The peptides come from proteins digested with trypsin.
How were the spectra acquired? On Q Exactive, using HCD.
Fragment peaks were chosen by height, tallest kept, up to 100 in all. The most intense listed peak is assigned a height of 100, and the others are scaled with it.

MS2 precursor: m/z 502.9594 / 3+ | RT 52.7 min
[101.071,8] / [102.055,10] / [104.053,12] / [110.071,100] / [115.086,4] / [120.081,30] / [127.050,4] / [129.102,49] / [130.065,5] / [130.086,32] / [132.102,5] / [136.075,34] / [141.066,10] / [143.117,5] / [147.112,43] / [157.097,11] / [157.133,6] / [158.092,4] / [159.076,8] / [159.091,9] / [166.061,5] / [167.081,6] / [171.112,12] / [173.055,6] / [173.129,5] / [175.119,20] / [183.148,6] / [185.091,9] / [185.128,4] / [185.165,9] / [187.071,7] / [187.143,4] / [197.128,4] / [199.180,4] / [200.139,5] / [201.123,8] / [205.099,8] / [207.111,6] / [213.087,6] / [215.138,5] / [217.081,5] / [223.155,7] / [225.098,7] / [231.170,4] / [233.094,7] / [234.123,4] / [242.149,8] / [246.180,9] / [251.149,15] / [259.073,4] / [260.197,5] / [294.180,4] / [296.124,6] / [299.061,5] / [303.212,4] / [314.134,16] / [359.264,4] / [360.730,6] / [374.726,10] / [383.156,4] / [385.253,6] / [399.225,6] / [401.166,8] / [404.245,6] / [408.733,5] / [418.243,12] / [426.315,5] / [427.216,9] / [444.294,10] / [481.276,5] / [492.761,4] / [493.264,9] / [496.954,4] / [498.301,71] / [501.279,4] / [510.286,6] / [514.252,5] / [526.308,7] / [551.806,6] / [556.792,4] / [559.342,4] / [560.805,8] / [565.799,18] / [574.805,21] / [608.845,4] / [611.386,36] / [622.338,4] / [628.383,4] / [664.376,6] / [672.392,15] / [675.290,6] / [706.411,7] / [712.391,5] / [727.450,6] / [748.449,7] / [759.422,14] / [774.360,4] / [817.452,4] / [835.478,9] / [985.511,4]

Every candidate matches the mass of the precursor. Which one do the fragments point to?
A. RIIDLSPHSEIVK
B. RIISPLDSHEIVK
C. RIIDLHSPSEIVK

Option C, RIIDLHSPSEIVK. Compare the matched b and y ions: 8 for A, 6 for B and 13 for C.

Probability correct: 99%
Marked peaks: {"110.071": "imm. H", "498.301": "b4", "129.102": "y1-18", "147.112": "y1", "611.386": "b5", "130.086": "y1-17", "574.805": "b10^2", "565.799": "b10-18^2", "314.134": "internal PSE", "672.392": "y6", "251.149": "internal LH", "759.422": "y7", "418.243": "b7^2", "157.097": "internal SP-28", "374.726": "b6^2", "102.055": "imm. E", "185.091": "internal SP", "246.180": "y2", "835.478": "b7", "427.216": "internal PSEI", "401.166": "internal SPSE", "225.098": "internal HS", "748.449": "b6", "223.155": "internal LH-28", "296.124": "internal PSE-18", "510.286": "b9^2", "167.081": "internal SP-18", "217.081": "internal SE", "481.276": "b4-17", "359.264": "y3", "622.338": "b11-18^2", "496.954": "prec-18^3", "501.279": "b9-18^2"}